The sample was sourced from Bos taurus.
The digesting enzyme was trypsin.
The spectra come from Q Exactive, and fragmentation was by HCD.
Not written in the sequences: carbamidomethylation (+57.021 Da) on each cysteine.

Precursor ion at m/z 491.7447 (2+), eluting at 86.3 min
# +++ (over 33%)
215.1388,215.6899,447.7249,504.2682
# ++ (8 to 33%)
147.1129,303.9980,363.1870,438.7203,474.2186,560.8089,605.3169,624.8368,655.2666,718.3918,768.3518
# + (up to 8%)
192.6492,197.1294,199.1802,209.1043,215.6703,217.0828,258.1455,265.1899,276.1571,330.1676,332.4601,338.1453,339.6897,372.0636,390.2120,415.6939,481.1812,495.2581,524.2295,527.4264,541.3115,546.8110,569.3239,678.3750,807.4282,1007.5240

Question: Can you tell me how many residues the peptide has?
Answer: Residue count: 8.

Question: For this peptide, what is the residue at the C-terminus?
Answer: Valine, V.

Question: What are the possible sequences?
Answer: AHEWMLPV, probability 98%

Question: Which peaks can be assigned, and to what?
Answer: 215.1388: y2, 655.2666: b5, 768.3518: b6, 524.2295: b4, 338.1453: b3, 209.1043: b2, 197.1294: y2-H2O